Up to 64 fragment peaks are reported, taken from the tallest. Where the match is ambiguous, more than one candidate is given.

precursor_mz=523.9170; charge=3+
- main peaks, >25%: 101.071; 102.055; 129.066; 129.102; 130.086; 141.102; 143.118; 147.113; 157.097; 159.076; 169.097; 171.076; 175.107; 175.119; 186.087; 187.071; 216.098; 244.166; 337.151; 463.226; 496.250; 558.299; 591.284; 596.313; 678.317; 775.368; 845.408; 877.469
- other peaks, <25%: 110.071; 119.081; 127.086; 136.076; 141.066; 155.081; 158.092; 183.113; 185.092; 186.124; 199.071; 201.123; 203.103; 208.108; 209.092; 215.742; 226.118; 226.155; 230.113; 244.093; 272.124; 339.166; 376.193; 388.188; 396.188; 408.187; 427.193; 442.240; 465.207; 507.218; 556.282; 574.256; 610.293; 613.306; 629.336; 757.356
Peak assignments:
175.12	y(1)
376.19	y(4)
463.23	y(5)
591.28	y(6)
678.32	y(7)
775.37	y(8)
388.19	y(8)²⁺
226.12	b(2)
610.29	b(6)
158.09	y(1)-NH3
574.26	y(6)-NH3
757.36	y(8)-H2O
208.11	b(2)-H2O
209.09	b(2)-NH3
337.15	b(3)-NH3
408.19	b(4)-NH3
465.21	b(5)-NH3
101.07	a(1)
Suggested sequence: QPQAGQGQPSQSGSGR
Match confidence: secure, 99%
Theoretical neutral mass: 1568.7291 Da
Precursor mass error: +0.0 ppm
Explained intensity: 31%
From protein: Filaggrin-2 (Flg2, Q2VIS4)
Organism: Mus musculus
Observed mass: 1568.729 Da
Order not shown by the fragments: Q1-P2, Q3-Q6, G7-Q8, G13-G15

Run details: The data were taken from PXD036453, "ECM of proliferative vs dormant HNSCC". Species listed for the study: Homo sapiens and Mus musculus. Recorded for this sample: strain: HEp3; material: tumor xenograft; health: head and neck squamous cell carcinoma; tumor state: dormant; extract: decellularized ECM-enriched insoluble fraction. Digestion protease: trypsin. Analysis was carried out on LTQ Orbitrap Velos.